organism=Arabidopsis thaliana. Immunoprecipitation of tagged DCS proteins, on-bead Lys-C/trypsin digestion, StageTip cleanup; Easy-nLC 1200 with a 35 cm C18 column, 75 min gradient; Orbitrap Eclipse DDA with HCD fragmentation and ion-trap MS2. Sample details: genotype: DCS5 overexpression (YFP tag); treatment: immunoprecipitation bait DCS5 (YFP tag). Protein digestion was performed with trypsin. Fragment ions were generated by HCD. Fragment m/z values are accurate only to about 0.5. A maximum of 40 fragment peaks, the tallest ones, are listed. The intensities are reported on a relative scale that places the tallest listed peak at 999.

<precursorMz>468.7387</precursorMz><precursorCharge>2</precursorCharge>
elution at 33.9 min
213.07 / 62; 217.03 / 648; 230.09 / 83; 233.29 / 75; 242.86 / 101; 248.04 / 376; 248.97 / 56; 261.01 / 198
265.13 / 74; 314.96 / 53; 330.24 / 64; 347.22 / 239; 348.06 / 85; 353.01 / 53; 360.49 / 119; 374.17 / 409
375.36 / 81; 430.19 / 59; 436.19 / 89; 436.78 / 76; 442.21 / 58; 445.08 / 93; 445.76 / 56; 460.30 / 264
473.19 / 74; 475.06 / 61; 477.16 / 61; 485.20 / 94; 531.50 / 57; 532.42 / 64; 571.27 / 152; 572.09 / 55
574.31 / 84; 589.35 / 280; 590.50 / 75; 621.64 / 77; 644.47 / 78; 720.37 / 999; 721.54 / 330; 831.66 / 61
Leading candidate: SEMEIVTK
Assignment confidence: 0.99
PTMs: none
Explained intensity: 61%
Backbone bonds with an ion: 5 of 7
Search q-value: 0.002
Measured neutral mass: 935.463 Da
Residues the ladder does not order: S1-E2, T7-K8
Peaks accounted for: y2 +TK (248.04), y3 +V (347.22), y4 +I (460.30), y5 +E (589.35), y6 +M (720.37), b2 +SE (217.03), b3 +M (348.06), b4 +E (477.16), y2-H2O (230.09), y4-H2O (442.21), y5-H2O (571.27), y5-H2O iso1 (572.09), y5 iso1 (590.50), y6 iso1 (721.54)